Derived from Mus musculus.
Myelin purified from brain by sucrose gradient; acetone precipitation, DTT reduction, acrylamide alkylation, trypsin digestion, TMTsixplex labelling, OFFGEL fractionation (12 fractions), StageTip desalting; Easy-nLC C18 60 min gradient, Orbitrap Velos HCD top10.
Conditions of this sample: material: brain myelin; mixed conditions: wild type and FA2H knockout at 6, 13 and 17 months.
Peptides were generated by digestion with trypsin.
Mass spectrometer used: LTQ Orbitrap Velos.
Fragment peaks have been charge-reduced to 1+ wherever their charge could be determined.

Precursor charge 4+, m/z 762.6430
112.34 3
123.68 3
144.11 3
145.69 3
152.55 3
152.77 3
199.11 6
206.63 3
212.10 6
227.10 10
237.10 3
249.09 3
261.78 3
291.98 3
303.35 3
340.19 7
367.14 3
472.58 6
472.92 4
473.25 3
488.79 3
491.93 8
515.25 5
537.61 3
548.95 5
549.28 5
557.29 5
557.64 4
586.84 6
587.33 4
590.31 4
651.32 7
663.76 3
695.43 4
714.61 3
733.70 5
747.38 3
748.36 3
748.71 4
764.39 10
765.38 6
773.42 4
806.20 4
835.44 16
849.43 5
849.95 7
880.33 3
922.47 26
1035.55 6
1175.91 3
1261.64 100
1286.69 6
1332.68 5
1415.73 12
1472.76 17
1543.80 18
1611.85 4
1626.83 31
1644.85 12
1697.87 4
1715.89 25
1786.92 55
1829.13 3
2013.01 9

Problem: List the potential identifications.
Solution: [TMT6plex]-RLSLESEGANEGATAAPELSALEEAFR
Estimated probability: 99%

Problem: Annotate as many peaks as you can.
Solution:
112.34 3 ?
123.68 3 ?
144.11 3 ?
145.69 3 ?
152.55 3 ?
152.77 3 ?
199.11 6 internal PE-CO
206.63 3 ?
212.10 6 ?
227.10 10 internal PE
237.10 3 ?
249.09 3 ?
261.78 3 ?
291.98 3 ?
303.35 3 ?
340.19 7 internal PEL
367.14 3 ?
472.58 6 ?
472.92 4 ?
473.25 3 ?
488.79 3 ?
491.93 8 ?
515.25 5 ?
537.61 3 ?
548.95 5 ?
549.28 5 ?
557.29 5 ?
557.64 4 ?
586.84 6 b9^2
587.33 4 ?
590.31 4 ?
651.32 7 y5
663.76 3 ?
695.43 4 ?
714.61 3 ?
733.70 5 ?
747.38 3 y6-NH3
748.36 3 ?
748.71 4 ?
764.39 10 y6
765.38 6 ?
773.42 4 ?
806.20 4 ?
835.44 16 y7
849.43 5 b15-H2O^2
849.95 7 ?
880.33 3 ?
922.47 26 y8
1035.55 6 y9
1175.91 3 ?
1261.64 100 y11
1286.69 6 b10
1332.68 5 y12
1415.73 12 b11
1472.76 17 b12
1543.80 18 b13
1611.85 4 ?
1626.83 31 b14-H2O
1644.85 12 b14
1697.87 4 b15-H2O
1715.89 25 b15
1786.92 55 b16
1829.13 3 ?
2013.01 9 b18